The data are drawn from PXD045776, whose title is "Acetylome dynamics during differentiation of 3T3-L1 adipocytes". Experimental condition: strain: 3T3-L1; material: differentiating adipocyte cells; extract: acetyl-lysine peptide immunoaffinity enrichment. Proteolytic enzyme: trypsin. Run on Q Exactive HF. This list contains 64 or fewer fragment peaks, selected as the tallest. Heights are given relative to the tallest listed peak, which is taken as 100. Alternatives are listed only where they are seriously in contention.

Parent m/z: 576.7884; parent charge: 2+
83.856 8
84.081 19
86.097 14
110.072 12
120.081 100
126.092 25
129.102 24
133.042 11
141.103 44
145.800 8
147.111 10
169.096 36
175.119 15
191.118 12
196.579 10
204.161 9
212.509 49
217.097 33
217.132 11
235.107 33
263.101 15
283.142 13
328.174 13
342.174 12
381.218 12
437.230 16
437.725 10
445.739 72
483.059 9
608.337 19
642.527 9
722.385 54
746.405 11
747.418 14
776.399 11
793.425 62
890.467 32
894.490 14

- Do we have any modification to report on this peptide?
  Modified: yes (acetylation on K7).

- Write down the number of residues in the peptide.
  10 residues.

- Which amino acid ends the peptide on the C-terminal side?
  That is lysine (K).

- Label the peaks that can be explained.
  {"147.111": "y1 +K", "381.218": "y3 +FS", "608.337": "y5 +GK[Acetyl]", "722.385": "y6 +N", "793.425": "y7 +A", "890.467": "y8 +P", "445.739": "y8 2+", "263.101": "b2 +FD", "129.102": "y1-H2O", "776.399": "y7-NH3", "437.230": "y8-NH3 2+", "235.107": "a2", "141.103": "int PA-CO", "169.096": "int PA", "342.174": "int NGK[Acetyl]", "84.081": "Imm-K-NH3", "120.081": "Imm-F", "126.092": "Imm-K(ac)-NH3"}

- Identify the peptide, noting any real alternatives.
  * FDPANGK[Acetyl]FSK	99%